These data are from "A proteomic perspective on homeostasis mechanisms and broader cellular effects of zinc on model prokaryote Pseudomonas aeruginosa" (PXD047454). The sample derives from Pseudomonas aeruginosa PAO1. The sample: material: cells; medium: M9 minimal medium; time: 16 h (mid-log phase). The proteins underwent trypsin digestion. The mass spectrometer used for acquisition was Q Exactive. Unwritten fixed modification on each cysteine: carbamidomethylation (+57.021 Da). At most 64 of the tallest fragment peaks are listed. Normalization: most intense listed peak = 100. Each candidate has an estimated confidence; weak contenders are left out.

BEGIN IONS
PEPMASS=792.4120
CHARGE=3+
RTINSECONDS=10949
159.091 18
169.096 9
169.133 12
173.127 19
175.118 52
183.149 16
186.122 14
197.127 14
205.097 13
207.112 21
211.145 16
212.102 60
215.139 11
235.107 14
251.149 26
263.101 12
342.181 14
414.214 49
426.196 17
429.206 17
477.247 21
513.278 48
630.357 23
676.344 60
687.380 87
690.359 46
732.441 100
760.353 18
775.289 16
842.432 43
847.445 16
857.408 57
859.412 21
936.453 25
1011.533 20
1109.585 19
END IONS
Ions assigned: 186.122 = y2-H2O, 251.149 = b2, 342.181 = PLM internal, 414.214 = b3, 426.196 = PNVD internal, 477.247 = y5, 513.278 = b4, 676.344 = b5, 687.380 = y7, 936.453 = b7
Peptide call: LHYVYPYPNVDDVIPLMAAGK
ID confidence: 0.90
Bonds covered: 7 of 20
Observed mass: 2374.214 Da